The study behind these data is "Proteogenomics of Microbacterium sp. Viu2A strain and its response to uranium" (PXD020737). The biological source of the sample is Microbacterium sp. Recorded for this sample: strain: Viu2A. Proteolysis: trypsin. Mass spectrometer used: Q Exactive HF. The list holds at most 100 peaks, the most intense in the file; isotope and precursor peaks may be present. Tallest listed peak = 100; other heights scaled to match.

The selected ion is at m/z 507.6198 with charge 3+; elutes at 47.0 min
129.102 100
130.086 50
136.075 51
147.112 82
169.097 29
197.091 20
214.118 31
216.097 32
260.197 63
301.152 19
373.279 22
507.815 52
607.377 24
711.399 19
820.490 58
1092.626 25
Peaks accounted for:
  129.102 y1-H2O
  147.112 y1
  260.197 y2
  820.490 y8
  136.075 imm. Y
  130.086 y1-NH3
  216.097 internal SQ
  214.118 b2
  1092.626 y11
  607.377 y5
  373.279 y3
  197.091 b2-NH3
  301.152 b3
  711.399 y14^2
Peptide call: VNSQSGKGGVAYLLK
Confidence in the match: secure
Mods: none
Elemental formula: C67H113N19O21
Matched intensity: 88%
Bonds covered: 9 of 14
Order taken from the database: S5-K7, G8-V10, A11-Y12